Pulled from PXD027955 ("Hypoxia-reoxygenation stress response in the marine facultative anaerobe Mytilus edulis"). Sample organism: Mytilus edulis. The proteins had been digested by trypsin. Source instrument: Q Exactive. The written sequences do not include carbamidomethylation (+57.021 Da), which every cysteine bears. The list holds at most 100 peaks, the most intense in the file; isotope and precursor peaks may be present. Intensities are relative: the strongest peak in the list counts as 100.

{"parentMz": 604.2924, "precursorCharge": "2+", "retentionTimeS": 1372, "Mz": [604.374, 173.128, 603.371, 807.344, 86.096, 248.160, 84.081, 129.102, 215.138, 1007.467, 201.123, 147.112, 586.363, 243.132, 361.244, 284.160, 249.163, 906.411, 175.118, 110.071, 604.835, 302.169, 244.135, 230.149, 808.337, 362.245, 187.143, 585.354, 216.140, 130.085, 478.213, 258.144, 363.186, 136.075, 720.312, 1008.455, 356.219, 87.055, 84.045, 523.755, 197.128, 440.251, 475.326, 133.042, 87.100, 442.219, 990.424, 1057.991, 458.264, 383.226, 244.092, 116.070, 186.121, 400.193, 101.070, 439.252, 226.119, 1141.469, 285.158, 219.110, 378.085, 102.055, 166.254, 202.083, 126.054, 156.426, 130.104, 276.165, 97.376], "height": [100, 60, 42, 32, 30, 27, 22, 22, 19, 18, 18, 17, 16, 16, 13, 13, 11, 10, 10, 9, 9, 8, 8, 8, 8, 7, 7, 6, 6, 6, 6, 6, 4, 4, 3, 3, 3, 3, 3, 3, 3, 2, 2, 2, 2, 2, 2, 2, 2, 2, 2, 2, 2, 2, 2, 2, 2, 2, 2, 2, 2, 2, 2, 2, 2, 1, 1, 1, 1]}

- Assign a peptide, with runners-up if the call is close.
  1) SLTVSNQDSEK (99%)

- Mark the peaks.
  173.128 a2
807.344 y7
86.096 Imm-L/I
84.081 Imm-K-NH3
129.102 y1-H2O
215.138 int. LT
1007.467 y9
201.123 b2
147.112 y1
284.160 b3-H2O
906.411 y8
302.169 b3
187.143 int. LT-CO
216.140 int. LT iso1
130.085 y1-NH3
478.213 y4
258.144 y2-H2O
363.186 y3
720.312 y6
87.055 Imm-N
84.045 Imm-E-H2O
197.128 int. LT-H2O
87.100 Imm-L/I iso1
990.424 y9-NH3
383.226 b4-H2O
244.092 int. QD
101.070 Imm-Q
102.055 Imm-E
202.083 int. SN
130.104 y1-H2O iso1

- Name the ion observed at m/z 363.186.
  At m/z 363.186 the ion is y3, which denotes the last 3 residues (SEK), charge 1+.

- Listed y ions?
  y1, y3, y4, y6, y7, y8 and y9.

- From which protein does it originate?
  PLEK (MEDL_41192, A0A8S3T9R9), residues 105 to 115.

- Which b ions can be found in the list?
  b2 and b3.